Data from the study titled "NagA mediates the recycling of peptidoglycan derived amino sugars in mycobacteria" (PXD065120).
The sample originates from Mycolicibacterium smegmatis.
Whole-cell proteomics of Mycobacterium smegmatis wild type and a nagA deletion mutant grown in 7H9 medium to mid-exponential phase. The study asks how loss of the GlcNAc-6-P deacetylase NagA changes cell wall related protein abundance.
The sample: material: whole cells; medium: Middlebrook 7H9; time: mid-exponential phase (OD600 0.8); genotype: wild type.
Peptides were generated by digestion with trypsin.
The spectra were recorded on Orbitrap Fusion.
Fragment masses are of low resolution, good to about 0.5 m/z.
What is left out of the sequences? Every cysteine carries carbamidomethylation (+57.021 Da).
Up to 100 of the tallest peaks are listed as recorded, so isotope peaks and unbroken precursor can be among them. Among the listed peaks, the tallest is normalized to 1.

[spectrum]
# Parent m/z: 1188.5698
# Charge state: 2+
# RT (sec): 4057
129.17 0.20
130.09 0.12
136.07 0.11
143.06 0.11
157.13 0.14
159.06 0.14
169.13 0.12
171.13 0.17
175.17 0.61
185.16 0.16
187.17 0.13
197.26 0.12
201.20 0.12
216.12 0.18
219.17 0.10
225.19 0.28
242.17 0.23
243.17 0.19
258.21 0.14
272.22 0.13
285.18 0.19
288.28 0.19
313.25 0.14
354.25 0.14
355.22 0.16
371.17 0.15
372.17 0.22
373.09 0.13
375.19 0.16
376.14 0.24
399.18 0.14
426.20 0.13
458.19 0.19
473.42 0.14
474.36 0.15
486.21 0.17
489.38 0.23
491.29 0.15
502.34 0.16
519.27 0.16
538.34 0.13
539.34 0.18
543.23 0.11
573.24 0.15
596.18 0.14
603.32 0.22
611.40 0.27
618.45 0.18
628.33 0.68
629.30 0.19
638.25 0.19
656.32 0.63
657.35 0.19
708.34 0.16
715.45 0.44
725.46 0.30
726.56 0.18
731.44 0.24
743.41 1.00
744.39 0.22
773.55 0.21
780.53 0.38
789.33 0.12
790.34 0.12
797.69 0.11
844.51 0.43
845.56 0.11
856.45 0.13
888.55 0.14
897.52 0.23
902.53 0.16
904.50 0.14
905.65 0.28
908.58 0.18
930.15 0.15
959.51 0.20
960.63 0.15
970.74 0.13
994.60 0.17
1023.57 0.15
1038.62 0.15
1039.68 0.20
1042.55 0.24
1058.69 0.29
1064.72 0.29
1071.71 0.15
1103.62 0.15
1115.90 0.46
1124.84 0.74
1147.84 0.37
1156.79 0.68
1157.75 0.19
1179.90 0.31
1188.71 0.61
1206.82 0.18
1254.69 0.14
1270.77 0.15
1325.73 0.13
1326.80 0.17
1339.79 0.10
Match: GISNFHSPSDVIVDASM[Oxidation]PAM[Oxidation]IR [near certain, 99%]
Modified residues: oxidation on M17 and oxidation on M20; Mass error: +0.0 ppm; Cleavages seen: 14 of 21; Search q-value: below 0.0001; Neutral mass: 2375.125 Da; Stretches of unproven order: G1-I2, P8-D10, A15-M17, P18-M20
Labelled peaks:
743.41: b7
656.32: b6
175.17: y1
715.45: a7
1179.90: p-H2O²⁺
725.46: y13²⁺ or b7-H2O
1042.55: b10
603.32: y5
744.39: b7 13C
372.17: b4
288.28: y2
638.25: b6-H2O
657.35: b6 13C
618.45: y11²⁺
908.58: y8
171.13: b2
502.34: b5-NH3
355.22: b4-NH3
519.27: b5
491.29: a5
1103.62: y20²⁺
1023.57: y9
1254.69: b12
258.21: b3
157.13: y1-H2O
354.25: b4-H2O
143.06: a2